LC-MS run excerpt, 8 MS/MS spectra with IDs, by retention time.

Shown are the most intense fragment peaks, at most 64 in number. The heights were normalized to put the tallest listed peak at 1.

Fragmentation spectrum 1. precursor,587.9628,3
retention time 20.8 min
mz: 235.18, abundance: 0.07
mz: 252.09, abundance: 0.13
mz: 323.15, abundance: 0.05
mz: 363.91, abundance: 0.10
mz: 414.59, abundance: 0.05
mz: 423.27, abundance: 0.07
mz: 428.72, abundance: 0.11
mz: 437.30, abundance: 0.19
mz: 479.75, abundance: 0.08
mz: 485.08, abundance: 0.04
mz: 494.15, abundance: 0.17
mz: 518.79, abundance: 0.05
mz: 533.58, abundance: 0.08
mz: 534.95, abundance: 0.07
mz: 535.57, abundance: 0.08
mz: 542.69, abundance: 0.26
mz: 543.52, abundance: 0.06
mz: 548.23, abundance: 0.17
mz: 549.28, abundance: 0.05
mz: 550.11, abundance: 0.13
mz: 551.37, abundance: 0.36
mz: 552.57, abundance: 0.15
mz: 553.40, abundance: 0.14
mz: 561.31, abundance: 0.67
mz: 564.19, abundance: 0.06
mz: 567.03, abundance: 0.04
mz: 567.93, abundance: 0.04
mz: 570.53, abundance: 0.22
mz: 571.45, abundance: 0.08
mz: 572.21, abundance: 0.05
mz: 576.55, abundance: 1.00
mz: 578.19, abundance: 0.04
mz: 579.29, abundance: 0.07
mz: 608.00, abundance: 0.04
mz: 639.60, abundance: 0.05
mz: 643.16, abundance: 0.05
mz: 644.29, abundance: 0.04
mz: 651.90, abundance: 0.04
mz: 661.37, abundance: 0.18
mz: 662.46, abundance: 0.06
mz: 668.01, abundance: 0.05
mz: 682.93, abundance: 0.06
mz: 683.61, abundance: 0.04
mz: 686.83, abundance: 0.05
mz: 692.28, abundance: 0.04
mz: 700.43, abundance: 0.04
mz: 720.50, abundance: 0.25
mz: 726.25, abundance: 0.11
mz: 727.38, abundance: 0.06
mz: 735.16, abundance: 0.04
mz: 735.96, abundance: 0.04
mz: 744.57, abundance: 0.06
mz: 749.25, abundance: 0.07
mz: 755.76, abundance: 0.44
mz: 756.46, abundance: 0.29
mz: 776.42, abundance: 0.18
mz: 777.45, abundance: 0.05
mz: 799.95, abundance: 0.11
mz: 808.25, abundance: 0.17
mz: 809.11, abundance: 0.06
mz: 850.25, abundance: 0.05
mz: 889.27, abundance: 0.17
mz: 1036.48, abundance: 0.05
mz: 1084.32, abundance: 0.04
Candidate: NHAHEHFLDLGESKK
Est. probability: 99%
Alternative assignments: none close
Chemical formula: C77H116N24O24
Assigned peaks: 548.23: y5, 661.37: y6, 776.42: y7, 1036.48: y9, 518.79: y9^2+, 651.90: y11^2+, 720.50: y12^2+, 755.76: y13^2+, 550.11: y14^3+, 252.09: b2, 323.15: b3, 726.25: b6, 363.91: b6^2+, 437.30: b7^2+, 494.15: b8^2+, 551.37: b9^2+, 608.00: b10^2+, 808.25: b14^2+, 561.31: a5, 542.69: b9-NH3^2+ or b9-H2O^2+, 549.28: y5 isotope, 662.46: y6 isotope, 727.38: b6 isotope, 777.45: y7 isotope

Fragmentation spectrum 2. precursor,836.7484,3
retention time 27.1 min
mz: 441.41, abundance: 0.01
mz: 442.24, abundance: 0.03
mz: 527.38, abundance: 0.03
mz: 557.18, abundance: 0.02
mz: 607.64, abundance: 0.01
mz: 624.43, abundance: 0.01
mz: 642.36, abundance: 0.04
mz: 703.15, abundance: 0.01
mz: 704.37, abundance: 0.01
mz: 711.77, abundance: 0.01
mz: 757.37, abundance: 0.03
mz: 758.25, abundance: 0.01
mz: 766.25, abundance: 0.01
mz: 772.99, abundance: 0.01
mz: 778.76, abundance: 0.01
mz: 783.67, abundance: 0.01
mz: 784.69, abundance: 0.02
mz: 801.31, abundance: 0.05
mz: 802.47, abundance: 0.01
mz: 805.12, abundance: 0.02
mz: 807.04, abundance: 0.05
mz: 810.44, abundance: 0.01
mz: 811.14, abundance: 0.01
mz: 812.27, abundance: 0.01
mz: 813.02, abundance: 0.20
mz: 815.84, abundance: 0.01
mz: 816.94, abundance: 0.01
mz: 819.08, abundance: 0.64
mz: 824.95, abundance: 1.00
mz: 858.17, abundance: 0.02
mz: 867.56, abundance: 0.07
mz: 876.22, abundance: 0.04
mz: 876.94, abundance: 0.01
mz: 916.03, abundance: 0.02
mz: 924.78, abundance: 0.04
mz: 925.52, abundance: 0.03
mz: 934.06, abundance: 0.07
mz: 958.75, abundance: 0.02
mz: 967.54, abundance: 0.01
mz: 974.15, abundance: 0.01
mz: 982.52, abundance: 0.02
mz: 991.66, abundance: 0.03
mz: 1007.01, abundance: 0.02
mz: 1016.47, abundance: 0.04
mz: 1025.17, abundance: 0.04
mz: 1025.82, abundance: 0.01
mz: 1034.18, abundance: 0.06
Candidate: RLGDDEDREPSLRPDDDRVPR
Est. probability: 90%
Alternative assignments: none close
Chemical formula: C101H166N36O39
Assigned peaks: 527.38: y4, 642.36: y5, 757.37: y6, 1034.18: y17^2+, 442.24: b4, 557.18: b5, 801.31: b7, 819.08: b14^2+, 934.06: b16^2+, 991.66: b17^2+, 867.56: b15-H2O^2+, 982.52: b17-H2O^2+, 758.25: y6 isotope, 802.47: b7 isotope

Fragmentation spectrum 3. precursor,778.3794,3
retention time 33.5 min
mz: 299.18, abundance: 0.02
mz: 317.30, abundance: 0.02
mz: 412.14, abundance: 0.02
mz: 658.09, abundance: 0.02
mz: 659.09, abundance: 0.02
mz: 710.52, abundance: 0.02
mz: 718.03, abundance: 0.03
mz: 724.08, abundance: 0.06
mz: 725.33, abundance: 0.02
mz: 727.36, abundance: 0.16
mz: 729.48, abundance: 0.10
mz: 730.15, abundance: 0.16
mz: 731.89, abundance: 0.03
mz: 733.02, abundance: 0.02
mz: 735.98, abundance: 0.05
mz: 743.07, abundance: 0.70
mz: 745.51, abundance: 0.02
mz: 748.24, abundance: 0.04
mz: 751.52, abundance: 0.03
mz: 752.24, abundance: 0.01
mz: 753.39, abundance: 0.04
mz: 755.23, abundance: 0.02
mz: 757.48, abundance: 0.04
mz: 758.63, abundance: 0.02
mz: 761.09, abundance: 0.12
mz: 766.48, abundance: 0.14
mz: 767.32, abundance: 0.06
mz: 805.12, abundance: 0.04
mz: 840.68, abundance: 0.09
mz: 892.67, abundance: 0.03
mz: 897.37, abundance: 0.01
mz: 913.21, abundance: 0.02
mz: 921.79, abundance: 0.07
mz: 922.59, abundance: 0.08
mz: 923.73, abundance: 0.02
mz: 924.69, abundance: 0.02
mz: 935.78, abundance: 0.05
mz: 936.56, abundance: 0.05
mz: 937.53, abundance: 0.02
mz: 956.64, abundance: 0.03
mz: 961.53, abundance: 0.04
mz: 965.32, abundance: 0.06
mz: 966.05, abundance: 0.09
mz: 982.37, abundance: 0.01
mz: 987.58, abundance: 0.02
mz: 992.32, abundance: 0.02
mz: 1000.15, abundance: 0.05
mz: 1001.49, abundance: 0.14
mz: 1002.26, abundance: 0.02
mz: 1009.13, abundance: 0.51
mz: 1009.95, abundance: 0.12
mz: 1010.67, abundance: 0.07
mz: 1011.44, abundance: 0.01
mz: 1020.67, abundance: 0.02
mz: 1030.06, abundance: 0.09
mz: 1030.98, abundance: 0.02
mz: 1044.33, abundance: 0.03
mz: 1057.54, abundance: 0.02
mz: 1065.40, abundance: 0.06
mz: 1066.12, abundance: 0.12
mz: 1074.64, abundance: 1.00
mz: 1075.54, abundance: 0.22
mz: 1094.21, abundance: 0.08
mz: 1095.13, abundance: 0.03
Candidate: GKMSSYAFFVQTC[Carbamidomethyl]REEHKK
Est. probability: 99%
Alternative assignments: none close
Chemical formula: C102H157N29O30S2
Assigned peaks: 805.12: y12^2+, 840.68: y13^2+, 1009.13: y16^2+, 1074.64: y17^2+, 317.30: b3, 961.53: b16^2+, 1030.06: b17^2+, 1094.21: b18^2+, 299.18: b3-H2O, 1001.49: b9-H2O

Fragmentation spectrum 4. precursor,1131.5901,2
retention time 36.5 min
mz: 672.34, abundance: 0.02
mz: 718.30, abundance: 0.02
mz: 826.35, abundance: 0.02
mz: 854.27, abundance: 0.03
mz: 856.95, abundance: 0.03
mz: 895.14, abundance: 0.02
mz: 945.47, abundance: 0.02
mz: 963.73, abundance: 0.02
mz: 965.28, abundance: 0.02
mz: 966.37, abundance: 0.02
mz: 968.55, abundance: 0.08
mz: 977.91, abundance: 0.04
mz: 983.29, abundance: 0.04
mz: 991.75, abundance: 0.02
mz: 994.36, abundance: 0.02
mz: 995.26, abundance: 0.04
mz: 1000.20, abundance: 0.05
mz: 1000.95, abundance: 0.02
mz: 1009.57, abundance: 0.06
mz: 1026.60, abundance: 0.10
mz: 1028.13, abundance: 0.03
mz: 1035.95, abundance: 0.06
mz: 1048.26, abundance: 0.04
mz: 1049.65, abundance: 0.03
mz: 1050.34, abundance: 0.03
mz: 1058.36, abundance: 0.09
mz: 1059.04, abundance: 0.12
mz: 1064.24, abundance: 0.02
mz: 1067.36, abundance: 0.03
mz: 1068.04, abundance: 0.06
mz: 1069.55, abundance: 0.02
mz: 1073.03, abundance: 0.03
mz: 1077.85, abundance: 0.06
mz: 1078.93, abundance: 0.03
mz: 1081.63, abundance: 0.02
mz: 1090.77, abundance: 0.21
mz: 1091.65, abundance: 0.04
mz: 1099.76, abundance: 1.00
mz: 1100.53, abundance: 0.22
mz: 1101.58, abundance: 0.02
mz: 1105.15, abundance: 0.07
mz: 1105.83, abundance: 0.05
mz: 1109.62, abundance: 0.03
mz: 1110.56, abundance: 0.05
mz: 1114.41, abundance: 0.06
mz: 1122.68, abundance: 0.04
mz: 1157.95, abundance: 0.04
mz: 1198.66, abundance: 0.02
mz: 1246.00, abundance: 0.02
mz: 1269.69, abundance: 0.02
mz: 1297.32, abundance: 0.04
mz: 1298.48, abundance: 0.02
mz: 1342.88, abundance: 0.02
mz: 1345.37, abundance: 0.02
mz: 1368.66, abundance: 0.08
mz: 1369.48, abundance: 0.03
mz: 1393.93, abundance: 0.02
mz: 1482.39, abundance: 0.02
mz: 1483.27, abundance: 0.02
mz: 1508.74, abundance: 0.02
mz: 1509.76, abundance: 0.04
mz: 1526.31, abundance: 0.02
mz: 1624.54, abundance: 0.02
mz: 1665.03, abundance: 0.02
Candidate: KRGHVFEESQVAGTPM[Oxidation]FVVK
Est. probability: 90%
Alternative assignments: none close
Chemical formula: C101H160N28O29S
Assigned peaks: 854.27: b7, 1198.66: b10, 1368.66: b12, 1508.74: b14-H2O, 1509.76: b14-NH3, 1269.69: a11, 1058.36: b19^2+ or y19-H2O^2+, 1122.68: prec-H2O^2+, 1369.48: b12 isotope

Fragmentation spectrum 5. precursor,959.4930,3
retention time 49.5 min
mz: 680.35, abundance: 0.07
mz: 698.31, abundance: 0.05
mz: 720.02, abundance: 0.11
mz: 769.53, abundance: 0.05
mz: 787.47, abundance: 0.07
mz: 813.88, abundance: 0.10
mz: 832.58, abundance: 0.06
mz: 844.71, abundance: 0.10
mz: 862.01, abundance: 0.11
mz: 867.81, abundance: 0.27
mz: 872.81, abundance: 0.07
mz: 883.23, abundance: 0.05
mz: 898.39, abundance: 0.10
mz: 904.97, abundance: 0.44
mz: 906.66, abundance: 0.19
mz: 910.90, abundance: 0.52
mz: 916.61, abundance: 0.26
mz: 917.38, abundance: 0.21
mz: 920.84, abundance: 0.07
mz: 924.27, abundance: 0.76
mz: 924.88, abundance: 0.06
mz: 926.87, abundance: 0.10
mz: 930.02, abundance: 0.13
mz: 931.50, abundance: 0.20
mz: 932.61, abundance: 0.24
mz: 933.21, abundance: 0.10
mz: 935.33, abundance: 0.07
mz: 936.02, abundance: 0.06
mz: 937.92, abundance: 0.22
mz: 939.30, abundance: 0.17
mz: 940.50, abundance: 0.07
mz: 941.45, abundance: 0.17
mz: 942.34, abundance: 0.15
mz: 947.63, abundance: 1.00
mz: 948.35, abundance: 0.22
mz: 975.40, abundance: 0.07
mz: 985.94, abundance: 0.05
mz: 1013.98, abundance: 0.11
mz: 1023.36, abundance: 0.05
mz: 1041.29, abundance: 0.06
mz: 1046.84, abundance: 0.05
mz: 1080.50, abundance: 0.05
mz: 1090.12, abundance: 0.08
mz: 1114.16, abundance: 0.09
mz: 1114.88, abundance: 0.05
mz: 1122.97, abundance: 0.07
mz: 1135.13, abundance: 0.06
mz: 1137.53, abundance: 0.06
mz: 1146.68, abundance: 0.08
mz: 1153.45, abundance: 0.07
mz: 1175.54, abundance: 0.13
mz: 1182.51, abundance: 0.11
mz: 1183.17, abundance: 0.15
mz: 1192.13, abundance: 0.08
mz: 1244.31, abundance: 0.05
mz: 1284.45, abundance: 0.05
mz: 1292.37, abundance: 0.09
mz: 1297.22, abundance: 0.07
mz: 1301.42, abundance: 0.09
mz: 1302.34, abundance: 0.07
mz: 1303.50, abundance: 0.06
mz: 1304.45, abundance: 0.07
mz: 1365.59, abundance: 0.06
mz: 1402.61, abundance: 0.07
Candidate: EFGGGHIKDEVFGTVKEDVSLHGYKK
Est. probability: 90%
Alternative assignments: none close
Chemical formula: C130H198N34O40
Assigned peaks: 832.58: y7, 931.50: y8, 1175.54: y10, 1402.61: y12, 1090.12: y19^2+, 1146.68: y20^2+, 698.31: b7, 941.45: b9, 787.47: b15^2+, 813.88: b23^3+, 910.90: b25^3+, 680.35: b7-H2O, 924.27: b9-NH3, 1013.98: b19-H2O^2+, 1114.16: b21-H2O^2+, 1182.51: b22-H2O^2+, 904.97: b25-H2O^3+

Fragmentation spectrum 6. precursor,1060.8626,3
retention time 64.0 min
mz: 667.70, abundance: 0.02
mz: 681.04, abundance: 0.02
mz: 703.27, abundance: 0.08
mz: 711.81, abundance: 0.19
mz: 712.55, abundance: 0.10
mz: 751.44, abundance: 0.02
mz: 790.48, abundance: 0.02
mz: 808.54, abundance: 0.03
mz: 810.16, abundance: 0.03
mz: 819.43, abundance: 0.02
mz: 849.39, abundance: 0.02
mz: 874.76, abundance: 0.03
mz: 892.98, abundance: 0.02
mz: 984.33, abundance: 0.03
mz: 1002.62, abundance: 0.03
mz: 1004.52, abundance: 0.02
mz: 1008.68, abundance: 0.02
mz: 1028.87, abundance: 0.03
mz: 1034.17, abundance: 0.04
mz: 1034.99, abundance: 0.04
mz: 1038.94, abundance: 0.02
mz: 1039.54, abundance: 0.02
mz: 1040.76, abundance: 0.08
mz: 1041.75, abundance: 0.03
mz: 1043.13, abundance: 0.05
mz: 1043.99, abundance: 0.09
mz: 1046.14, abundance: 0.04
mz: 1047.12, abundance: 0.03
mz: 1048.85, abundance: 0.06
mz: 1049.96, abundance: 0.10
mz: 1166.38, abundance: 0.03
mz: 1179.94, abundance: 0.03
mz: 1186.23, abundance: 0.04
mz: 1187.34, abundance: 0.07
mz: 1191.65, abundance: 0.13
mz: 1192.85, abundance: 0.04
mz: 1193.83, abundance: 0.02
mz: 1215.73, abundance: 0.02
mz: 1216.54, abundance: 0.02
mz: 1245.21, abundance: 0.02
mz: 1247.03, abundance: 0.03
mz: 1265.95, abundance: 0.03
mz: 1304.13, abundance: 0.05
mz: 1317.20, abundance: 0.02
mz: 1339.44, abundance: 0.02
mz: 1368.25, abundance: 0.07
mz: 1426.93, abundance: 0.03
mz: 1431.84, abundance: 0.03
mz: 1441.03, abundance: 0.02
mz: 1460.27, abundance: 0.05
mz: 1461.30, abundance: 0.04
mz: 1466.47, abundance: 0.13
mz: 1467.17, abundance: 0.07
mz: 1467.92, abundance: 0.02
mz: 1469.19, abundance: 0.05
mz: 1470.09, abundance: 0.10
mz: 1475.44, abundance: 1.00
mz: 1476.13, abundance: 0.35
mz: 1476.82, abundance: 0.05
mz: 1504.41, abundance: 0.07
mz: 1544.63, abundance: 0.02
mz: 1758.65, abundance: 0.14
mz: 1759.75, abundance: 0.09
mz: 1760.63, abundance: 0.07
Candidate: SRGFGFVTYATVEEVDAAMNARPHKVDGR
Est. probability: 90%
Alternative assignments: none close
Chemical formula: C138H214N42O43S
Assigned peaks: 711.81: y13^2+, 1215.73: y22^2+, 1469.19: y27^2+, 751.44: b7, 1544.63: b14, 1758.65: b16, 1304.13: b24^2+, 1368.25: b25^2+, 1475.44: b27^2+, 1466.47: b27-H2O^2+ or b27-NH3^2+, 1759.75: b16 isotope

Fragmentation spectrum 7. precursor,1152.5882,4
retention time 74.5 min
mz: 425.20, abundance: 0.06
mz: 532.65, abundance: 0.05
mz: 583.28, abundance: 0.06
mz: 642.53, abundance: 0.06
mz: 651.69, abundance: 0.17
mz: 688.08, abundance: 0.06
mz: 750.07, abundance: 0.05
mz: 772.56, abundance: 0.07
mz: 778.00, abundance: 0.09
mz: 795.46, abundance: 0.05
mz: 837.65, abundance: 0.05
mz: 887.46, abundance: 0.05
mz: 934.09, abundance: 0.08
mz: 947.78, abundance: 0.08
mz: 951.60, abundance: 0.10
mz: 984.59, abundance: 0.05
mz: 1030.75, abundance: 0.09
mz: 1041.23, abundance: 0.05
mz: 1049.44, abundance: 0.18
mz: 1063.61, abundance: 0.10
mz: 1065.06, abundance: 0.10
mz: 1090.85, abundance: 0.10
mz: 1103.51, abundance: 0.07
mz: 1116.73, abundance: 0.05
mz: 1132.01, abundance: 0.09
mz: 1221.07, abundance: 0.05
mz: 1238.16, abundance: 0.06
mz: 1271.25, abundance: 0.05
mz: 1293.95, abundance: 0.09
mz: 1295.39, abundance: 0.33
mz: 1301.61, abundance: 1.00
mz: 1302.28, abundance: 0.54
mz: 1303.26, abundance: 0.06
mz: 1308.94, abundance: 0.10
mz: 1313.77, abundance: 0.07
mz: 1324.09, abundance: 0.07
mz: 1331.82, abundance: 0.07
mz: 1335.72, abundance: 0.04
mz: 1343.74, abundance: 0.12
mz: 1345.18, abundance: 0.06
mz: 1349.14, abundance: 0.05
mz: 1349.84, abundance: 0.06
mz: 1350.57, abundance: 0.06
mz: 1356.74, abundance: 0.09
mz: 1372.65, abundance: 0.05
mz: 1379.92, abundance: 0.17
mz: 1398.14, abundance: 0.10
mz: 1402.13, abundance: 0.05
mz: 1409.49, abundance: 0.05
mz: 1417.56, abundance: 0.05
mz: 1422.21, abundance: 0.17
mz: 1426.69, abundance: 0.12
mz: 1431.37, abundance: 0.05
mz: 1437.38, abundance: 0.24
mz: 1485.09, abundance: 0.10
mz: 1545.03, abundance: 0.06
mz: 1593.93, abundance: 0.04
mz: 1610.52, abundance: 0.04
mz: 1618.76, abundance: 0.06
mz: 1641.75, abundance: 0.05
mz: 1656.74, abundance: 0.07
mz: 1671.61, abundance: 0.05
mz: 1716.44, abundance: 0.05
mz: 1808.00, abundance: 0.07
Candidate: SIVDYKPNLDLLEQQHQLIQEALIFDNKHTNYTMEHIR
Est. probability: 90%
Alternative assignments: none close
Chemical formula: C205H320N56O63S
Assigned peaks: 425.20: y3, 1063.61: y8, 1301.61: y10, 651.69: y10^2+, 772.56: y12^2+, 1293.95: y21^2+, 1426.69: y23^2+, 951.60: y23^3+, 1618.76: y26^2+, 1030.75: b9, 947.78: b16^2+, 1402.13: b24^2+, 1641.75: y13-NH3, 1295.39: y32-H2O^3+

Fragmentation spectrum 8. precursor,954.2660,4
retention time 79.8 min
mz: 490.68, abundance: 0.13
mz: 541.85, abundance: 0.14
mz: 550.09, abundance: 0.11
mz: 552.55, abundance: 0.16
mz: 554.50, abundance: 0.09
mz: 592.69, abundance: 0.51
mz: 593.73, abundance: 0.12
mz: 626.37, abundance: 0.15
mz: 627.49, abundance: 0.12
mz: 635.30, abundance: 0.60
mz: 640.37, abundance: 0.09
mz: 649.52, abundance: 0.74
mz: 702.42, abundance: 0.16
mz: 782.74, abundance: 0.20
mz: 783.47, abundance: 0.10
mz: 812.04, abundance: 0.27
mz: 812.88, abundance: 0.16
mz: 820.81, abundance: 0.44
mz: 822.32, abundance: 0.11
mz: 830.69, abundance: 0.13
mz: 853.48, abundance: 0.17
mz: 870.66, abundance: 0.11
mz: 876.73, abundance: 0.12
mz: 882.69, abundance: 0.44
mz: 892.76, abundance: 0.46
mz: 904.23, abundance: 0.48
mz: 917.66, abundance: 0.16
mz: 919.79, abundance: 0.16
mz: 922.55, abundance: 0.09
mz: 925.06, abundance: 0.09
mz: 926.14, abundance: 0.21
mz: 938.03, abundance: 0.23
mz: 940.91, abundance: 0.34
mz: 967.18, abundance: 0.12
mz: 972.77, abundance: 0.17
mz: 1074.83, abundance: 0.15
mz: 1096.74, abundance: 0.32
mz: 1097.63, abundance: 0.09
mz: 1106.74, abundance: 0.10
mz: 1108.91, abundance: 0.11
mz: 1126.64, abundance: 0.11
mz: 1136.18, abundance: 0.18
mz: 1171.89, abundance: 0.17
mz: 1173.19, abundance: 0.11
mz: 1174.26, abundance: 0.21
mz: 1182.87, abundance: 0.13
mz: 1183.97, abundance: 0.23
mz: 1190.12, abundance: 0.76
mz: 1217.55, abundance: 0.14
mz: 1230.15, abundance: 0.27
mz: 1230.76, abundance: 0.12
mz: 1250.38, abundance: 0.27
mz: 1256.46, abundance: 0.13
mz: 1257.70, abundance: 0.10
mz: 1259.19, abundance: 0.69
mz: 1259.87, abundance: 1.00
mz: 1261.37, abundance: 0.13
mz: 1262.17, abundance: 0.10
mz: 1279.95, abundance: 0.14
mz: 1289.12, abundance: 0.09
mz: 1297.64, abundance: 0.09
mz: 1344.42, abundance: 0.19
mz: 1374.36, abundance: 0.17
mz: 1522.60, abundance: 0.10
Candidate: IRGTSYQSPHGIPIDLLDRLLIVSTTPYSEKDTK
Est. probability: 90%
Alternative assignments: none close
Chemical formula: C170H277N45O54
Assigned peaks: 870.66: y7, 1256.46: y11, 926.14: y16^2+, 1096.74: y19^2+, 1259.19: y22^2+, 1344.42: y24^2+, 592.69: b11^2+, 1297.64: b12, 649.52: b12^2+, 812.04: b15^2+, 925.06: b17^2+, 1230.15: b22^2+, 820.81: b22^3+, 1279.95: b23^2+, 882.69: b24^3+, 1190.12: b32^3+, 853.48: y7-NH3 or b23^3+

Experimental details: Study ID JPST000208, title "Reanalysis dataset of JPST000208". The sample derives from Homo sapiens. Sample conditions: material: cultured cells; health: colorectal cancer; mixed cell lines: SW480 (non-metastatic) and SW620 (metastatic). Proteolytic enzyme: trypsin. Data were collected on LTQ Orbitrap Velos. Low-resolution MS/MS; allow 0.5 m/z on fragment masses.